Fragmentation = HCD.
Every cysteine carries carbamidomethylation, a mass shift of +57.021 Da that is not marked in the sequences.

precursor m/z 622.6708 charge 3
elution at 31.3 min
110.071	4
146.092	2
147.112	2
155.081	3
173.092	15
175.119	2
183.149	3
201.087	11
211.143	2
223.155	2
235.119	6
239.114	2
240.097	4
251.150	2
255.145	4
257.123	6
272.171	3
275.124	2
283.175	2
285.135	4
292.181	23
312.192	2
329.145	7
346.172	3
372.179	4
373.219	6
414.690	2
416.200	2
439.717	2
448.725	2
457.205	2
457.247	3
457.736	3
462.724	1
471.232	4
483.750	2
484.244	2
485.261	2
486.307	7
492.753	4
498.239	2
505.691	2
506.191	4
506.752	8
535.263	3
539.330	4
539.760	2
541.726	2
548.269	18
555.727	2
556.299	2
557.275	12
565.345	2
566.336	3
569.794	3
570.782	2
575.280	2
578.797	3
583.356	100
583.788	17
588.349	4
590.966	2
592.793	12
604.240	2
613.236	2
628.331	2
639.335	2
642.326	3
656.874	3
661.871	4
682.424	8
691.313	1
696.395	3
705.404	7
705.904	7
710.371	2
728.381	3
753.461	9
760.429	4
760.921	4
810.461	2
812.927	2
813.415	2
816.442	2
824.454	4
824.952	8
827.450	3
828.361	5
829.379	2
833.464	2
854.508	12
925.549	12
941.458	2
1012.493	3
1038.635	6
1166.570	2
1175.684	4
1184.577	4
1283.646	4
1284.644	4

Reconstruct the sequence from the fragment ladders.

The precursor m/z of 622.6708 at charge 3+ translates to a neutral mass of 1864.991 Da.

y series, read from the C-terminus, beginning at water plus a proton (19.018):
y1 175.119: +156.101 = R
y2 272.171: +97.052 = P
y3 373.219: +101.048 = T
y4 486.307: +113.088 = L/I
y5 583.356: +97.049 = P
y6 682.424: +99.068 = V
y7 753.461: +71.037 = A
y8 854.508: +101.047 = T
y9 925.549: +71.041 = A
y10 1038.635: +113.086 = L/I
y11 1175.684: +137.049 = H
Remainder from the last y ion to MH+: 690.31 = a stretch that the mass alone does not identify

The b ladder begins at 1.007 (a proton) and is read from the N-terminus:
b2 201.087: +200.080 = maybe A + E; order not shown
b3 329.145: +128.058 = Q
b4 457.205: +128.060 = Q
b6 691.313: +234.108 = maybe A + Y, or F + S, or H + P; order not shown
b8 941.458: +250.145 = maybe H + L/I; order not shown
b9 1012.493: +71.035 = A
b11 1184.577: +172.084 = maybe A + T; order not shown
b12 1283.646: +99.069 = V

Reading, N- to C-terminus: [gap 200.080]QQ[gap 234.108]HLATAVPLTPR (unresolved stretches are given as masses). L = Leu or Ile.

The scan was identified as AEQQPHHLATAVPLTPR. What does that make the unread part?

200.080: AE, 200.080 by calculation
234.108: PH, 234.112 by calculation
Total: 1864.991 Da calculated, 1864.991 Da from the precursor.

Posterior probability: 0.99
Fragment assignments: H immonium = 110.071; a2 = 173.092; y1 = 175.119; int(PL-CO) = 183.149; b2 = 201.087; int(PL) = 211.143; int(HL-CO) = 223.155; int(PH) = 235.119; int(HL) = 251.150; y2-NH3 = 255.145; int(QQ) = 257.123; y2 = 272.171; int(HH) = 275.124; y5-H2O^2 = 283.175; y5^2 = 292.181; int(PLT) = 312.192; b3 = 329.145; int(PHH) = 372.179; y3 = 373.219; b7^2 = 414.690; b4 = 457.205; b8-NH3^2 = 462.724; b8^2 = 471.232; int(PHHL) = 485.261; y4 = 486.307; b9-NH3^2 = 498.239; b9^2 = 506.752; b10-H2O^2 = 548.269; int(PHHLA) = 556.299; b10^2 = 557.275; y5-H2O = 565.345; y5 = 583.356; b11-H2O^2 = 583.788; y11^2 = 588.349; b11^2 = 592.793; b12^2 = 642.326; y12^2 = 656.874; y6 = 682.424; b6 = 691.313; y13-H2O^2 = 696.395; y13^2 = 705.404; y13^2+i = 705.904; y7 = 753.461; y14-H2O^2 = 760.429; y14-NH3^2 = 760.921; y15-H2O^2 = 824.454; y15-NH3^2 = 824.952; y15^2 = 833.464; y8 = 854.508; y9 = 925.549; b8 = 941.458; b9 = 1012.493; y10 = 1038.635; b11-H2O = 1166.570; y11 = 1175.684; b11 = 1184.577; b12 = 1283.646; b12+i = 1284.644